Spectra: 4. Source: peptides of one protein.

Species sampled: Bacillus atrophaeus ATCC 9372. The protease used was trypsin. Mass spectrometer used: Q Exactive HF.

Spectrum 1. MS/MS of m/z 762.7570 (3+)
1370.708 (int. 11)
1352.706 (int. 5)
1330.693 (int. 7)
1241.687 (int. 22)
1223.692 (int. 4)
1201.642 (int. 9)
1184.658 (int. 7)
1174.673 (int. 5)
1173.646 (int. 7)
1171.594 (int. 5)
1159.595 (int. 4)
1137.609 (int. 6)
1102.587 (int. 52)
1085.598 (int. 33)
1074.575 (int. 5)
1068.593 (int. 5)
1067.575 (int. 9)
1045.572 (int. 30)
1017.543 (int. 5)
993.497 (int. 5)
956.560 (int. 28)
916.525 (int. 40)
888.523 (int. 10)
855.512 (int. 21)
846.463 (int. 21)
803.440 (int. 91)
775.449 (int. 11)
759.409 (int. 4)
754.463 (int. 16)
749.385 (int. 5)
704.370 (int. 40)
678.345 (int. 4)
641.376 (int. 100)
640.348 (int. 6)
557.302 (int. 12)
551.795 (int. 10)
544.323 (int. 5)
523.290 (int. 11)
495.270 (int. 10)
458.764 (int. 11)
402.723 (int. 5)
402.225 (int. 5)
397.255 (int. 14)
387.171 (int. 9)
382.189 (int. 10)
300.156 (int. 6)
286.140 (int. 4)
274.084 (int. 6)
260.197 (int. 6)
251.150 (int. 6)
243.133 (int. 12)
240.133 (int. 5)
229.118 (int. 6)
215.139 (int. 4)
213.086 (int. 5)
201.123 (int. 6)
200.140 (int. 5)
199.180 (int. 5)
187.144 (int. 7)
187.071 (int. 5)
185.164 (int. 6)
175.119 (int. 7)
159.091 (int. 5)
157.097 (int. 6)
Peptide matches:
1) RALSEFVIEGVETTIPFHLK - 99%
Peak annotations:
1370.708 (int. 11) y12
1352.706 (int. 5) y12-H2O
1330.693 (int. 7) b12
1241.687 (int. 22) y11
1223.692 (int. 4) y11-H2O
1201.642 (int. 9) b11
1184.658 (int. 7) y10
1174.673 (int. 5) none
1173.646 (int. 7) none
1171.594 (int. 5) none
1159.595 (int. 4) none
1137.609 (int. 6) none
1102.587 (int. 52) b10
1085.598 (int. 33) y9
1074.575 (int. 5) none
1068.593 (int. 5) none
1067.575 (int. 9) y9-H2O
1045.572 (int. 30) b9
1017.543 (int. 5) none
993.497 (int. 5) none
956.560 (int. 28) y8
916.525 (int. 40) b8
888.523 (int. 10) a8
855.512 (int. 21) y7
846.463 (int. 21) none
803.440 (int. 91) b7
775.449 (int. 11) a7
759.409 (int. 4) none
754.463 (int. 16) y6
749.385 (int. 5) none
704.370 (int. 40) b6
678.345 (int. 4) none
641.376 (int. 100) y5
640.348 (int. 6) none
557.302 (int. 12) b5
551.795 (int. 10) b10^2
544.323 (int. 5) y4
523.290 (int. 11) b9^2
495.270 (int. 10) internal IPFH
458.764 (int. 11) b8^2
402.723 (int. 5) b7^2+i
402.225 (int. 5) b7^2
397.255 (int. 14) y3
387.171 (int. 9) none
382.189 (int. 10) internal PFH
300.156 (int. 6) internal IEG
286.140 (int. 4) internal EGV
274.084 (int. 6) none
260.197 (int. 6) y2
251.150 (int. 6) internal HL
243.133 (int. 12) internal IE
240.133 (int. 5) none
229.118 (int. 6) internal VE
215.139 (int. 4) internal TI
213.086 (int. 5) none
201.123 (int. 6) internal LS
200.140 (int. 5) none
199.180 (int. 5) none
187.144 (int. 7) internal TI-CO
187.071 (int. 5) internal EG
185.164 (int. 6) none
175.119 (int. 7) none
159.091 (int. 5) none
157.097 (int. 6) internal GV

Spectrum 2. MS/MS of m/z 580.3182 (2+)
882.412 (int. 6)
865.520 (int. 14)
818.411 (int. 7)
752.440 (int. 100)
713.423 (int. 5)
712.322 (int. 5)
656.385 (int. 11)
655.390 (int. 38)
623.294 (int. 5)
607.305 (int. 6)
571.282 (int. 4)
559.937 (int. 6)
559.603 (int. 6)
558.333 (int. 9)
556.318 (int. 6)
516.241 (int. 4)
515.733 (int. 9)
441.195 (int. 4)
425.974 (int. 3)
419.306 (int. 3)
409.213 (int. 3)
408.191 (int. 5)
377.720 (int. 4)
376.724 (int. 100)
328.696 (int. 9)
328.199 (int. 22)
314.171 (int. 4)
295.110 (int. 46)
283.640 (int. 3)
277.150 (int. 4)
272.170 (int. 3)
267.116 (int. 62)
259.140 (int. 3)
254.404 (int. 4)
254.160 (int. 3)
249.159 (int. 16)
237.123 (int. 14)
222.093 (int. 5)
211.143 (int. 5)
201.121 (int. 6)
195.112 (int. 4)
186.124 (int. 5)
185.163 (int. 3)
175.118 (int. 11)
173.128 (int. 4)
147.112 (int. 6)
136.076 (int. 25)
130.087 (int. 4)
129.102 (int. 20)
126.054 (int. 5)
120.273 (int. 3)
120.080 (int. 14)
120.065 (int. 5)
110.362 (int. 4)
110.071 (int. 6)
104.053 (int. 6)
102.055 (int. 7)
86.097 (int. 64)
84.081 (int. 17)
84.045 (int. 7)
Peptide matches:
1) MYLPPGGLGVR - 99%
Peak annotations:
882.412 (int. 6) none
865.520 (int. 14) y9
818.411 (int. 7) none
752.440 (int. 100) y8
713.423 (int. 5) none
712.322 (int. 5) none
656.385 (int. 11) none
655.390 (int. 38) y7
623.294 (int. 5) none
607.305 (int. 6) none
571.282 (int. 4) none
559.937 (int. 6) none
559.603 (int. 6) none
558.333 (int. 9) y6
556.318 (int. 6) none
516.241 (int. 4) none
515.733 (int. 9) none
441.195 (int. 4) none
425.974 (int. 3) none
419.306 (int. 3) none
409.213 (int. 3) none
408.191 (int. 5) b3
377.720 (int. 4) none
376.724 (int. 100) y8^2
328.696 (int. 9) none
328.199 (int. 22) y7^2
314.171 (int. 4) none
295.110 (int. 46) b2
283.640 (int. 3) none
277.150 (int. 4) none
272.170 (int. 3) none
267.116 (int. 62) a2
259.140 (int. 3) none
254.404 (int. 4) none
254.160 (int. 3) none
249.159 (int. 16) none
237.123 (int. 14) none
222.093 (int. 5) none
211.143 (int. 5) internal LP
201.121 (int. 6) none
195.112 (int. 4) internal PP
186.124 (int. 5) none
185.163 (int. 3) none
175.118 (int. 11) y1
173.128 (int. 4) none
147.112 (int. 6) none
136.076 (int. 25) immonium Y
130.087 (int. 4) none
129.102 (int. 20) none
126.054 (int. 5) none
120.273 (int. 3) none
120.080 (int. 14) none
120.065 (int. 5) none
110.362 (int. 4) none
110.071 (int. 6) none
104.053 (int. 6) immonium M
102.055 (int. 7) none
86.097 (int. 64) immonium L/I
84.081 (int. 17) none
84.045 (int. 7) none

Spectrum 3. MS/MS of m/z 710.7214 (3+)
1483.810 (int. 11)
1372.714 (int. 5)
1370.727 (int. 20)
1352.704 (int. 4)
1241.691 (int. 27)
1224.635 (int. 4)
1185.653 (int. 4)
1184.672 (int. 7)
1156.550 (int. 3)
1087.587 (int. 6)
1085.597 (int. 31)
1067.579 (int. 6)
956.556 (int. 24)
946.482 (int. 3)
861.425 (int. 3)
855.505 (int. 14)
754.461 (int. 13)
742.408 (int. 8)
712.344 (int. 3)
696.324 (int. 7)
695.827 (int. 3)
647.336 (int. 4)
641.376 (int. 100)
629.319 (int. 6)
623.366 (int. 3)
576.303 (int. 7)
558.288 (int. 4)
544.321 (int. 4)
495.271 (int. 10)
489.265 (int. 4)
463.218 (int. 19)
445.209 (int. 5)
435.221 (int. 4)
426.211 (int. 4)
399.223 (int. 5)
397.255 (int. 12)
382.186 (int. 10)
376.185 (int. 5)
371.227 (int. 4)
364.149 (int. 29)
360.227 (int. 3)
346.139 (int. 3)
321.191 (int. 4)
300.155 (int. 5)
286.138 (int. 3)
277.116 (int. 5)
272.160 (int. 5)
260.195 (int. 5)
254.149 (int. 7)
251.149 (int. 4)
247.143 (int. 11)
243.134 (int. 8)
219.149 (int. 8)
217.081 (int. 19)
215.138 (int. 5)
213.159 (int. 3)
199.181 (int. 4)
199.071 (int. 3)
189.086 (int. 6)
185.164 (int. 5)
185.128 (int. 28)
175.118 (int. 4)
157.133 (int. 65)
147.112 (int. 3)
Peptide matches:
1) ALSEFVIEGVETTIPFHLK - 99%
Peak annotations:
1483.810 (int. 11) y13
1372.714 (int. 5) none
1370.727 (int. 20) y12
1352.704 (int. 4) y12-H2O
1241.691 (int. 27) y11
1224.635 (int. 4) none
1185.653 (int. 4) none
1184.672 (int. 7) y10
1156.550 (int. 3) none
1087.587 (int. 6) none
1085.597 (int. 31) y9
1067.579 (int. 6) y9-H2O
956.556 (int. 24) y8
946.482 (int. 3) b9
861.425 (int. 3) none
855.505 (int. 14) y7
754.461 (int. 13) y6
742.408 (int. 8) y13^2
712.344 (int. 3) none
696.324 (int. 7) none
695.827 (int. 3) none
647.336 (int. 4) b6
641.376 (int. 100) y5
629.319 (int. 6) b6-H2O
623.366 (int. 3) none
576.303 (int. 7) none
558.288 (int. 4) none
544.321 (int. 4) y4
495.271 (int. 10) internal IPFH
489.265 (int. 4) none
463.218 (int. 19) internal SEFV
445.209 (int. 5) none
435.221 (int. 4) none
426.211 (int. 4) none
399.223 (int. 5) internal VIEG
397.255 (int. 12) y3
382.186 (int. 10) internal PFH
376.185 (int. 5) internal EFV
371.227 (int. 4) none
364.149 (int. 29) internal SEF
360.227 (int. 3) internal FVI
346.139 (int. 3) internal SEF-H2O
321.191 (int. 4) y5^2
300.155 (int. 5) internal IEG
286.138 (int. 3) internal EGV
277.116 (int. 5) internal EF
272.160 (int. 5) b3
260.195 (int. 5) y2
254.149 (int. 7) b3-H2O
251.149 (int. 4) internal HL
247.143 (int. 11) internal FV
243.134 (int. 8) internal IE
219.149 (int. 8) internal FV-CO
217.081 (int. 19) internal SE
215.138 (int. 5) internal TI
213.159 (int. 3) internal VI
199.181 (int. 4) none
199.071 (int. 3) internal SE-H2O
189.086 (int. 6) internal SE-CO
185.164 (int. 5) internal VI-CO
185.128 (int. 28) b2
175.118 (int. 4) none
157.133 (int. 65) a2
147.112 (int. 3) y1

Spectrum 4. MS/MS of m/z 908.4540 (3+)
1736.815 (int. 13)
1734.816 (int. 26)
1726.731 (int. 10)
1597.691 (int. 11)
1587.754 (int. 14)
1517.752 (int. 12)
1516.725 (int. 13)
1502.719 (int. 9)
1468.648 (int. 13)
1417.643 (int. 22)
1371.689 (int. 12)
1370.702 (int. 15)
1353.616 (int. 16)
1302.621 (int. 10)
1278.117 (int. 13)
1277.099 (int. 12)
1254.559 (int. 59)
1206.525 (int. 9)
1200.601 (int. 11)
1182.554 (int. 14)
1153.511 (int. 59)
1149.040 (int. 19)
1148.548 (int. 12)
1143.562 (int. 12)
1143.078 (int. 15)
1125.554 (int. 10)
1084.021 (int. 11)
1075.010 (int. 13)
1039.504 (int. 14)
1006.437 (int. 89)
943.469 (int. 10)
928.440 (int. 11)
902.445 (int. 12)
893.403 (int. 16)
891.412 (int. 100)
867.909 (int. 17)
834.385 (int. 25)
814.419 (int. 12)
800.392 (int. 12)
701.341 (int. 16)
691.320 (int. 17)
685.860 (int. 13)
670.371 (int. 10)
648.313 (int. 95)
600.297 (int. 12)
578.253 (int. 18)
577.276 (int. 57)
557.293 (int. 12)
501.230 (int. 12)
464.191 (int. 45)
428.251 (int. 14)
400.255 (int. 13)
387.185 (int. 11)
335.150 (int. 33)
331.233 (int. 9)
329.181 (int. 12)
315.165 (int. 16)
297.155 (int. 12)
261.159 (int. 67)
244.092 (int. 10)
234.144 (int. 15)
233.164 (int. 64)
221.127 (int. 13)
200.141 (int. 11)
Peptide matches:
1) VASGIELSLKQEDVTFDGWAIEC[+57.0215]R - 99%
Peak annotations:
1736.815 (int. 13) none
1734.816 (int. 26) none
1726.731 (int. 10) none
1597.691 (int. 11) y13
1587.754 (int. 14) none
1517.752 (int. 12) none
1516.725 (int. 13) none
1502.719 (int. 9) none
1468.648 (int. 13) y12
1417.643 (int. 22) none
1371.689 (int. 12) none
1370.702 (int. 15) b13
1353.616 (int. 16) y11
1302.621 (int. 10) none
1278.117 (int. 13) none
1277.099 (int. 12) y22^2
1254.559 (int. 59) y10
1206.525 (int. 9) none
1200.601 (int. 11) none
1182.554 (int. 14) none
1153.511 (int. 59) y9
1149.040 (int. 19) y19^2+i
1148.548 (int. 12) y19^2
1143.562 (int. 12) none
1143.078 (int. 15) none
1125.554 (int. 10) none
1084.021 (int. 11) y18^2
1075.010 (int. 13) y18-H2O^2
1039.504 (int. 14) none
1006.437 (int. 89) y8
943.469 (int. 10) none
928.440 (int. 11) none
902.445 (int. 12) precursor-H2O^3
893.403 (int. 16) none
891.412 (int. 100) y7
867.909 (int. 17) none
834.385 (int. 25) y6
814.419 (int. 12) none
800.392 (int. 12) none
701.341 (int. 16) none
691.320 (int. 17) none
685.860 (int. 13) b13^2
670.371 (int. 10) b7
648.313 (int. 95) y5
600.297 (int. 12) none
578.253 (int. 18) none
577.276 (int. 57) y4
557.293 (int. 12) b6
501.230 (int. 12) internal KQED
464.191 (int. 45) y3
428.251 (int. 14) b5
400.255 (int. 13) a5
387.185 (int. 11) internal SGIE
335.150 (int. 33) y2
331.233 (int. 9) none
329.181 (int. 12) internal ASGI
315.165 (int. 16) b4
297.155 (int. 12) b4-H2O
261.159 (int. 67) none
244.092 (int. 10) none
234.144 (int. 15) none
233.164 (int. 64) none
221.127 (int. 13) none
200.141 (int. 11) none

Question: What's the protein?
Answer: Biotin carboxylase (BATR1942_10485, A0ABN3ZAQ7).

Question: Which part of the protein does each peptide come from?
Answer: VASGIELSLKQEDVTFDGWAIECR (316-339), MYLPPGGLGVR (358-368), RALSEFVIEGVETTIPFHLK (406-425), ALSEFVIEGVETTIPFHLK (407-425).

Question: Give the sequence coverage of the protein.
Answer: 55 of the 450 residues, or 12%.